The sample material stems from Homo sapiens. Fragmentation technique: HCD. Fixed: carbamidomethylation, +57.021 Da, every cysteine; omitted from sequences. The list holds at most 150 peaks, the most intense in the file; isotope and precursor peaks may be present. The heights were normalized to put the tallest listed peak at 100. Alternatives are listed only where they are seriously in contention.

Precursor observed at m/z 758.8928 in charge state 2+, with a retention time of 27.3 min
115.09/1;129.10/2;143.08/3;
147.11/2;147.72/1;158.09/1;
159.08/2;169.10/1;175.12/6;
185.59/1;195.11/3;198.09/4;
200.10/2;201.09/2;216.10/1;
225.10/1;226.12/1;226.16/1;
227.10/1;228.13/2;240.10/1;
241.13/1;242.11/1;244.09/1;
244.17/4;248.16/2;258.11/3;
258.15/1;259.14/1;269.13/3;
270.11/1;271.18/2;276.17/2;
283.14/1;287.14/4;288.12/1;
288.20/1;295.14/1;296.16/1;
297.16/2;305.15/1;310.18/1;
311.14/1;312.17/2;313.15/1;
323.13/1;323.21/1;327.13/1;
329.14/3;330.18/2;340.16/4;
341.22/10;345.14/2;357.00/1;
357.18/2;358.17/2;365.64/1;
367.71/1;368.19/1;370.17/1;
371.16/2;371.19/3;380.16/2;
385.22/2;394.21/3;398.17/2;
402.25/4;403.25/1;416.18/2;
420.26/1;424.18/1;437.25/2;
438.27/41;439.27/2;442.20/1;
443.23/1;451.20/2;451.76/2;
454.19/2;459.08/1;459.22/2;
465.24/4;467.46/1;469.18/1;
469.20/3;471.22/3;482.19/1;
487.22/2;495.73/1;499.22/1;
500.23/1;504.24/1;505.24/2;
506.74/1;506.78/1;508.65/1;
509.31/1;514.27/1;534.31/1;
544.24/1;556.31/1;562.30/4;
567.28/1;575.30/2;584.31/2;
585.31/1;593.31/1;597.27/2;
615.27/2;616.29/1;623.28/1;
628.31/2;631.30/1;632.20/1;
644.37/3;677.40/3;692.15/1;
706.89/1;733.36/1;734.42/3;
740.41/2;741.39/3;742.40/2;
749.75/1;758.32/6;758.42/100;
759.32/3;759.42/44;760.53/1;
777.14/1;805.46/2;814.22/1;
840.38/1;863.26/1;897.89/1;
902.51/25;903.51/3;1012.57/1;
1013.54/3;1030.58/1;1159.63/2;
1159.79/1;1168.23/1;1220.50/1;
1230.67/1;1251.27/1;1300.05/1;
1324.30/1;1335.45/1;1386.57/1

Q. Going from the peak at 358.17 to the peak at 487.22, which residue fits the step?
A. The gap comes to 129.05. The residue that fits is glutamate (E), residue mass 129.04.

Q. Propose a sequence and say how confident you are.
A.
* AAGSAEQPAGPAAPPPK (confident, 99%)

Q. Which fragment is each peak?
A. 438.27 [y_4], 902.51 [y_10], 341.22 [y_3], 465.24 [int(PAGPAA)], 244.17 [y_2], 287.14 [b_4], 198.09 [int(AGS-H2O)], 340.16 [b_5-H2O], 269.13 [b_4-H2O], 258.11 [int(EQ)], 1013.54 [y_11-NH3], 677.40 [y_7], 903.51 [y_10 isotope], 329.14 [int(AEQ)], 734.42 [y_8], 394.21 [int(PAGPA)], 195.11 [int(PP)], 143.08 [b_2], 469.20 [b_6-H2O], 201.09 [int(AE)], 615.27 [b_7], 159.08 [int(SA)], 200.10 [b_3], 805.46 [y_9], 358.17 [b_5], 1159.63 [y_12], 487.22 [b_6], 129.10 [y_1-H2O], 345.14 [int(GSAE)], 297.16 [int(QPA)], 330.18 [a_5], 597.27 [b_7-H2O], 416.18 [int(SAEQ)], 147.11 [y_1], 439.27 [y_4 isotope], 459.22 [a_6], 451.76 [y_10++], 509.31 [y_5], 115.09 [a_2], 240.10 [int(EQ-H2O)], 420.26 [y_4-H2O], 1230.67 [y_13], 226.12 [int(QP)], 1030.58 [y_11], 288.12 [int(SAE)], 259.14 [a_4], 226.16 [y_2-H2O], 169.10 [int(PA)], 323.21 [y_3-H2O], 216.10 [int(AGS)], 270.11 [int(SAE-H2O)], 367.71 [y_8++], 840.38 [b_10], 311.14 [int(AEQ-H2O)]

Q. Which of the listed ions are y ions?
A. y1, y2, y3, y4, y5, y7, y8, y9, y10, y11, y12 and y13.

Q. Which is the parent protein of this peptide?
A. Formin-like protein 1 (FMNL1, O95466), residues 4 to 20.

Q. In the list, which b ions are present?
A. b2, b3, b4, b5, b6, b7 and b10.

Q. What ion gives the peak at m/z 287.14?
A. The peak at m/z 287.14 is b_4: the first 4 residues (AAGS), charge 1+.